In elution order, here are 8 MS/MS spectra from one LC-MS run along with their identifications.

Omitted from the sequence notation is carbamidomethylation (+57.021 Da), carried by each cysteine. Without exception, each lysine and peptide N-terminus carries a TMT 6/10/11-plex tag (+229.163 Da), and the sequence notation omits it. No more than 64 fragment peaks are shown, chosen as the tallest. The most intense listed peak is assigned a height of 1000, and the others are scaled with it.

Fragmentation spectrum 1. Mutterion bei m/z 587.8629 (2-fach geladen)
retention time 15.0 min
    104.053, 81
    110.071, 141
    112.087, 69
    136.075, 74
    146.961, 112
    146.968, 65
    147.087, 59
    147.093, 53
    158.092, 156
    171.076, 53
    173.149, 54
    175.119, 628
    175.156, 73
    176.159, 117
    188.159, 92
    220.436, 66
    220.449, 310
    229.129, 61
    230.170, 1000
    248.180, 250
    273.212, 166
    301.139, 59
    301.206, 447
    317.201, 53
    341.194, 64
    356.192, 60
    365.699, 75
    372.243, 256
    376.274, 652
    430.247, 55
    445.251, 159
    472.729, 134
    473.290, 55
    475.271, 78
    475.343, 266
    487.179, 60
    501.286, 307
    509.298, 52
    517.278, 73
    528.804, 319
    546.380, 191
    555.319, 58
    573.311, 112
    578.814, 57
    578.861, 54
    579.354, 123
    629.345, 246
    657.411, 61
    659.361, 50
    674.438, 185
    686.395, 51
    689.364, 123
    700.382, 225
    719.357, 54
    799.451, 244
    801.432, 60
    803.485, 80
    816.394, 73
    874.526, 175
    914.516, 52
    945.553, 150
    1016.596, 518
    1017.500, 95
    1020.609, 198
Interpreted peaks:
376.274,y1 +K
475.343,y2 +V
546.380,y3 +A
674.438,y4 +Q
803.485,y5 +E
874.526,y6 +A
301.206,b1 +A
372.243,b2 +A
501.286,b3 +E
629.345,b4 +Q
700.382,b5 +A
799.451,b6 +V
657.411,y4-NH3
273.212,a1
473.290,a3
578.861,parent-H2O(2+)
579.354,parent-NH3(2+)
230.170,whole tag
First choice: AAEQAVK
Confidence in the match: secure, 99%

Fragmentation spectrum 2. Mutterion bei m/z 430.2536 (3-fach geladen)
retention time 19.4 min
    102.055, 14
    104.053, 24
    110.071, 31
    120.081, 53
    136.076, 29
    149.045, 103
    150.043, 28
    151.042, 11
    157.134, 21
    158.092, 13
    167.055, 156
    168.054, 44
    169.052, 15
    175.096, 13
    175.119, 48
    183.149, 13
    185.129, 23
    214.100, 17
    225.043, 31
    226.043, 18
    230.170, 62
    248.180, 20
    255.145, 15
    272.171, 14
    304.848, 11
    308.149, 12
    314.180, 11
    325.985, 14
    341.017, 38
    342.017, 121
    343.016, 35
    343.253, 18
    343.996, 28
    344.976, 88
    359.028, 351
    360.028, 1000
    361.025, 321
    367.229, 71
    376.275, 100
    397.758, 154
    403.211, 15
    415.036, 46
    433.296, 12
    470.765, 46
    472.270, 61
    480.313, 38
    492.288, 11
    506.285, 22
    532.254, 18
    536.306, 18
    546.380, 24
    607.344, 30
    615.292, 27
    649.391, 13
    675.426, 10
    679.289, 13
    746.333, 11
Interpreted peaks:
376.275,y1 +K
536.306,y2 +C
607.344,y3 +A
472.270,b2 +NQ
230.170,whole tag
First choice: NQPLACK
Confidence in the match: probable, 90%

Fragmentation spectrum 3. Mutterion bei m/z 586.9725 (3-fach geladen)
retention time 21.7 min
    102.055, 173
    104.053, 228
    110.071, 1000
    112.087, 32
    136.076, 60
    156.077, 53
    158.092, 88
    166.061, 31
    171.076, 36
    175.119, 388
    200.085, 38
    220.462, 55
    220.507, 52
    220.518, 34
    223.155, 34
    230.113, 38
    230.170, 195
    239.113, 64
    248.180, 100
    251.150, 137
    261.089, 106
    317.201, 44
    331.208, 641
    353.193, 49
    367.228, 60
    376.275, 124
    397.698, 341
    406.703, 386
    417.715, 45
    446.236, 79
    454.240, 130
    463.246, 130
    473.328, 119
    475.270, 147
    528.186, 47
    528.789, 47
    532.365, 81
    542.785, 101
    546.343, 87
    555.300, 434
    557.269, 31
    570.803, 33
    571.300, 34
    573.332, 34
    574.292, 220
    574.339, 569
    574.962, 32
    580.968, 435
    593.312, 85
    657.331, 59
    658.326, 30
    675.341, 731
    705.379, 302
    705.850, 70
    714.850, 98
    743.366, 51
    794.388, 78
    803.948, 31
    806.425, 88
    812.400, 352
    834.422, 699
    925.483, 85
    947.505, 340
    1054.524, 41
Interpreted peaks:
175.119,y1 +R
331.208,y3 +GV
446.236,y4 +D
574.292,y5 +Q
675.341,y6 +T
812.400,y7 +H
406.703,y7(2+)
925.483,y8 +L
463.246,y8(2+)
1054.524,y9 +E
317.201,b1 +S
475.270,b3 +TG
574.339,b4 +V
705.379,b5 +M
834.422,b6 +E
947.505,b7 +L
542.785,b8(2+) +H
593.312,b9(2+) +T
714.850,b11(2+) +QD
743.366,b12(2+) +G
158.092,y1-NH3
557.269,y5-NH3
794.388,y7-H2O
397.698,y7-H2O(2+)
454.240,y8-H2O(2+)
705.850,b11-H2O(2+)
546.343,a4
806.425,a6
580.968,parent-H2O(3+)
223.155,int(LH-CO)
230.113,int(TQ)
239.113,int(HT)
251.150,int(LH)
261.089,int(ME)
102.055,Imm-E
104.053,Imm-M
110.071,Imm-H
112.087,Imm-R-NH3
230.170,whole tag
First choice: STGVMELHTQDGVR
Confidence in the match: secure, 99%

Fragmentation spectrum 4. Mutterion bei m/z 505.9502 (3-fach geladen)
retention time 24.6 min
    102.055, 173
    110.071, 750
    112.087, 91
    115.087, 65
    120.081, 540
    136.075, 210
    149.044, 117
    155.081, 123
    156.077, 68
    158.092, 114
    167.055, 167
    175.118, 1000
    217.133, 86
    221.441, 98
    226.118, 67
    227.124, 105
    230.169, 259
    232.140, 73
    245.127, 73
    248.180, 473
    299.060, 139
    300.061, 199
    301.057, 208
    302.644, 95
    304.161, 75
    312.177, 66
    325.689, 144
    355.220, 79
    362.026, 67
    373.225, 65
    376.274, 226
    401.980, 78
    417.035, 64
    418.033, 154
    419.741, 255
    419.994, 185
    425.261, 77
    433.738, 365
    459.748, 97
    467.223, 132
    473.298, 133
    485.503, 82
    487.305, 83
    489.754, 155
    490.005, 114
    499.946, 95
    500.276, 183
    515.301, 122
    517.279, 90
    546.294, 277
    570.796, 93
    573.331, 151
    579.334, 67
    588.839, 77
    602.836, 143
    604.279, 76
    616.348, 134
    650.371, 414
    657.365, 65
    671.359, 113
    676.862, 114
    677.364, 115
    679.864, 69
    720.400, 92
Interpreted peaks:
175.118,y1 +R
312.177,y2 +H
425.261,y3 +L
650.371,y5 +PQ
325.689,y5(2+)
433.738,b5(2+)
546.294,b7(2+) +PQ
602.836,b8(2+) +L
671.359,b9(2+) +H
158.092,y1-NH3
573.331,b3-NH3
720.400,b4-NH3
499.946,parent-H2O(3+)
500.276,parent-NH3(3+)
226.118,int(PQ)
102.055,Imm-E
110.071,Imm-H
112.087,Imm-R-NH3
120.081,Imm-F
230.169,whole tag
First choice: RFGFEPQLHR
Confidence in the match: probable, 90%

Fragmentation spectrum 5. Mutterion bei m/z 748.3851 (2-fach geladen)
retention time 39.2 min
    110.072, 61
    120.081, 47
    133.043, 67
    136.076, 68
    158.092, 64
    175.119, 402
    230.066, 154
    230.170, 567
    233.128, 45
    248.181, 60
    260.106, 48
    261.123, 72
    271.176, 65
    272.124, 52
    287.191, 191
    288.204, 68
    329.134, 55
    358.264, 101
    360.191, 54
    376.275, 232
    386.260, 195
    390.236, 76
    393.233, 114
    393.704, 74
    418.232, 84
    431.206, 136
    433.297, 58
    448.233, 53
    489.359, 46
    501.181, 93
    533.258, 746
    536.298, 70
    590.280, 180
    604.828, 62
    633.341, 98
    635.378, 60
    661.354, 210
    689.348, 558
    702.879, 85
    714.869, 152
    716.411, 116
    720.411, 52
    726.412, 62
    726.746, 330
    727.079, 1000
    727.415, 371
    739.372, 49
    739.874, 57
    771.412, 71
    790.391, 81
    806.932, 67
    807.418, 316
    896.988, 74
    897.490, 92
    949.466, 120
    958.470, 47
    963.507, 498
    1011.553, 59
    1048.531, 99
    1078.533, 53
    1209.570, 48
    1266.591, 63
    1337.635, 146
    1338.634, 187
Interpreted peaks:
175.119,y1 +R
288.204,y2 +L
448.233,y3 +C
807.418,y6 +PYV
963.507,y8 +GV
1078.533,y9 +D
1209.570,y10 +M
287.191,b1 +G
418.232,b2 +M
533.258,b3 +D
590.280,b4 +G
689.348,b5 +V
949.466,b7 +PY
1048.531,b8 +V
158.092,y1-NH3
271.176,y2-NH3
431.206,y3-NH3
790.391,y6-NH3
390.236,a2
661.354,a5
739.372,parent-H2O(2+)
739.874,parent-NH3(2+)
233.128,int(PY-CO)
260.106,int(VC)
261.123,int(PY)
272.124,int(DGV)
360.191,int(VPY)
133.043,Imm-C(cam)
136.076,Imm-Y
230.170,whole tag
First choice: GMDGVPYVCLR
Confidence in the match: secure, 99%

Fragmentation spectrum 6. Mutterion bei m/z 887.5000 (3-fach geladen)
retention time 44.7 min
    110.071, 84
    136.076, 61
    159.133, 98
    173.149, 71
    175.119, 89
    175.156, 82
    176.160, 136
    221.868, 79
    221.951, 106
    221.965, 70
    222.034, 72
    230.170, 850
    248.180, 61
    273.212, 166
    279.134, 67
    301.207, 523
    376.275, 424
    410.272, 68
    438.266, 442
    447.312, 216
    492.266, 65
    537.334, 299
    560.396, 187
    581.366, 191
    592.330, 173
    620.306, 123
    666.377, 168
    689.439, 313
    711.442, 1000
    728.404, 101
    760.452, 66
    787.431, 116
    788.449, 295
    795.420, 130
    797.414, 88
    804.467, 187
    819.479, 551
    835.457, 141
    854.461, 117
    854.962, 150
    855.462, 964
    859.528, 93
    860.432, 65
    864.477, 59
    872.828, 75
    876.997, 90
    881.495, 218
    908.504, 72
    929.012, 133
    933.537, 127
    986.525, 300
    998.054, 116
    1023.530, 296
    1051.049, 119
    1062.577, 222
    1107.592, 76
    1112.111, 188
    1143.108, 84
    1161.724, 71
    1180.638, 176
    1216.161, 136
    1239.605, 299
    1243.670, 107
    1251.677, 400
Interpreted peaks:
376.275,y1 +K
447.312,y2 +A
560.396,y3 +L
689.439,y4 +E
804.467,y5 +D
1161.724,y6 +K
581.366,y6(2+)
711.442,y8(2+) +FI
819.479,y10(2+) +TD
876.997,y11(2+) +D
933.537,y12(2+) +L
998.054,y13(2+) +E
1062.577,y14(2+) +E
1112.111,y15(2+) +V
1180.638,y16(2+) +H
787.431,y16(3+)
301.207,b1 +A
438.266,b2 +H
537.334,b3 +V
666.377,b4 +E
795.420,b5 +E
908.504,b6 +L
1023.530,b7 +D
1239.605,b9 +TD
620.306,b9(2+)
929.012,b12(2+) +FIK
986.525,b13(2+) +D
1051.049,b14(2+) +E
1107.592,b15(2+) +L
1143.108,b16(2+) +A
273.212,a1
410.272,a2
881.495,parent-H2O(3+)
110.071,Imm-H
230.170,whole tag
First choice: AHVEELDTDFIKDELAK
Confidence in the match: secure, 99%

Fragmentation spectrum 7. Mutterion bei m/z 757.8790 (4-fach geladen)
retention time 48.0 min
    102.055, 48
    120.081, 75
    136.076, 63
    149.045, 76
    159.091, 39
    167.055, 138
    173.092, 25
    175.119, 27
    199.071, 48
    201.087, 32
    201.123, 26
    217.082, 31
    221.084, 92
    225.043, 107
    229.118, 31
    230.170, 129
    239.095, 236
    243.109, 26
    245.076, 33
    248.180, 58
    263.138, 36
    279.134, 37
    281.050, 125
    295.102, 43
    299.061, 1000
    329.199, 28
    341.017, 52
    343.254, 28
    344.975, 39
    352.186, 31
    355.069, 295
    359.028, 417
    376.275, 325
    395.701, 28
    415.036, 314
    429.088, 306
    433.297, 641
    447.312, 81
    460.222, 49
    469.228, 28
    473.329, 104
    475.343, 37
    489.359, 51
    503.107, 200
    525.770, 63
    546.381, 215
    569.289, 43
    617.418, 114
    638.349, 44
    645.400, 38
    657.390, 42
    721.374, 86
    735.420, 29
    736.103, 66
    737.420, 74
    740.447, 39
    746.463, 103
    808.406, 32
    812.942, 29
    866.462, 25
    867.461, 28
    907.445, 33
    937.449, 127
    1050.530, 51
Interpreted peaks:
376.275,y1 +K
433.297,y2 +G
546.381,y3 +I
617.418,y4 +A
746.463,y5 +E
721.374,b5
808.406,b6 +S
937.449,b7 +E
1050.530,b8 +L
102.055,Imm-E
230.170,whole tag
First choice: TM(+15.99)GSVSELSDATAQNMDEAVEAIGK
Confidence in the match: probable, 90%

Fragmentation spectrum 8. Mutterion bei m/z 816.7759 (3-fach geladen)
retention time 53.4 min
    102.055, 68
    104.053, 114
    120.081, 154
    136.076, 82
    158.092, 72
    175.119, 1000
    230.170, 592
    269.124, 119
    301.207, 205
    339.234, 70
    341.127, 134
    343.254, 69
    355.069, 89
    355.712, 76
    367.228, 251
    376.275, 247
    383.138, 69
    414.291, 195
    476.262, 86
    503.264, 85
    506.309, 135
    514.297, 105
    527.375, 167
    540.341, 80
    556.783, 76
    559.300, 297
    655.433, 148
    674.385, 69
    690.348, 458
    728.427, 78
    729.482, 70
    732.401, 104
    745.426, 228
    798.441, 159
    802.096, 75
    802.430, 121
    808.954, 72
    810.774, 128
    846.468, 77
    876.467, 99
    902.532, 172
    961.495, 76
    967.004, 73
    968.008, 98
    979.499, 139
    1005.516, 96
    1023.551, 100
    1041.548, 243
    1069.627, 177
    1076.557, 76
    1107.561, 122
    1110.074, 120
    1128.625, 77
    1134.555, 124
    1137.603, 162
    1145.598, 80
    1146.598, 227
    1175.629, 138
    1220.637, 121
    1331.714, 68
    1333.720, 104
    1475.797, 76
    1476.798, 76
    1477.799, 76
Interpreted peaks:
175.119,y1 +R
674.385,y6
745.426,y7 +A
846.468,y8 +T
961.495,y9 +D
559.300,y10(2+) +R
690.348,y12(2+) +FD
968.008,y17(2+)
1041.548,y18(2+) +F
367.228,b1 +H
514.297,b2 +F
728.427,b4 +LT
1069.627,b7 +LLD
1331.714,b9 +FD
967.004,b15(2+)
1023.551,b16(2+) +L
1137.603,b18(2+) +LD
158.092,y1-NH3
355.712,b4-H2O(2+)
339.234,a1
810.774,parent-H2O(3+)
120.081,Imm-F
230.170,whole tag
First choice: HFLTLLDFDRDTASALLDR
Confidence in the match: secure, 99%

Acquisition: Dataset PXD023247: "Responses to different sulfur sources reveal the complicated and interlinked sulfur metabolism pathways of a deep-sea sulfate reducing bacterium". Taxon: Oceanidesulfovibrio marinus. Cells lysed by sonication in 8 M urea; reduced, alkylated, trypsin digested; TMT labelled, pooled; high-pH reverse-phase fractionation; nanoLC-MS/MS on Q Exactive Plus, NSI positive mode, data-dependent acquisition. Sample details: run type: fraction series; strain: CS1; material: cells. Proteins were digested with trypsin. Instrument and fragmentation method: Q Exactive Plus, HCD.